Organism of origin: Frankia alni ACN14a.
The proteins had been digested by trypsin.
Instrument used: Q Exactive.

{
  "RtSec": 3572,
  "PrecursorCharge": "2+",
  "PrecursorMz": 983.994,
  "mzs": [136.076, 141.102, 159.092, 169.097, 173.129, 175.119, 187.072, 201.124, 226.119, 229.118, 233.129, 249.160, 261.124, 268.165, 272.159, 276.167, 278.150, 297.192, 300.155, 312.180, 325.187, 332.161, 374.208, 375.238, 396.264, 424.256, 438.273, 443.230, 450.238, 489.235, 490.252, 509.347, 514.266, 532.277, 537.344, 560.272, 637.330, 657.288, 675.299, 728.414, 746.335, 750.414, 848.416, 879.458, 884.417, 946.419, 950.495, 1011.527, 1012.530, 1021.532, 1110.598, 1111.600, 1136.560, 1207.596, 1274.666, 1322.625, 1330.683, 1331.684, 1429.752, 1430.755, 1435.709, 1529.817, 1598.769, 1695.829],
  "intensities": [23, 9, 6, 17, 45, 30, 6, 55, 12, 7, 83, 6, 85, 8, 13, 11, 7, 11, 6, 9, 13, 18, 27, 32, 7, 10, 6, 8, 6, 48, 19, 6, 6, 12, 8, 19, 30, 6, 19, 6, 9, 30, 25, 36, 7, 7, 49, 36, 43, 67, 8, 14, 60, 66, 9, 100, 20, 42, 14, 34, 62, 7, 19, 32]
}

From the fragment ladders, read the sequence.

With m/z 983.994 and charge 2+, the precursor has a neutral mass of 1965.973 Da.

y ladder (C-terminus first), start = water + proton (19.018):
y1 175.119: +156.101 = R
y2 276.167: +101.048 = T
y3 375.238: +99.071 = V
y5 637.330: +262.092 = maybe D + F, or M + M; order not shown
y6 750.414: +113.084 = L/I
y7 879.458: +129.044 = E
y8 950.495: +71.037 = A
y9 1021.532: +71.037 = A
y10 1136.560: +115.028 = D
y11 1207.596: +71.036 = A
y12 1322.625: +115.029 = D
y13 1435.709: +113.084 = L/I
y14 1598.769: +163.060 = Y
y15 1695.829: +97.060 = P
What remains between the final y ion and the whole peptide (MH+)? 271.15 = residues not identified by this step

Stepping through the b ions from the N-terminus, beginning from a proton (1.007):
b2 201.124: +200.117 = maybe L/I + S, or T + V; order not shown
b3 272.159: +71.035 = A
b5 532.277: +260.118 = maybe L/I + M(+15.99), or P + Y; order not shown

These singly charged ions give only part of the sequence: (200.117 Da)APYLDADAAEL(262.092 Da)VTR. L = Leu or Ile.

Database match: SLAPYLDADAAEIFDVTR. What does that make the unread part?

200.117 = SL (calculated 200.116)
262.092 = FD (calculated 262.095)
Calculated mass 1965.968 Da; observed 1965.973 Da.

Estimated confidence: confident
Explained peaks: Y immonium at 136.076 | internal AP-CO at 141.102 | internal AP at 169.097 | a2 at 173.129 | y1 at 175.119 | internal DA at 187.072 | b2 at 201.124 | internal LD at 229.118 | internal PY-CO at 233.129 | internal PY at 261.124 | b3 at 272.159 | y2 at 276.167 | internal LDA at 300.155 | internal APY at 332.161 | internal PYL at 374.208 | y3 at 375.238 | internal PYLD at 489.235 | b5-H2O at 514.266 | b5 at 532.277 | y10-NH3++ at 560.272 | y5 at 637.330 | internal PYLDAD at 675.299 | y6 at 750.414 | y15++ at 848.416 | y7 at 879.458 | y8 at 950.495 | y9 at 1021.532 | y10 at 1136.560 | y11 at 1207.596 | y12 at 1322.625 | y13 at 1435.709 | y14 at 1598.769 | y15 at 1695.829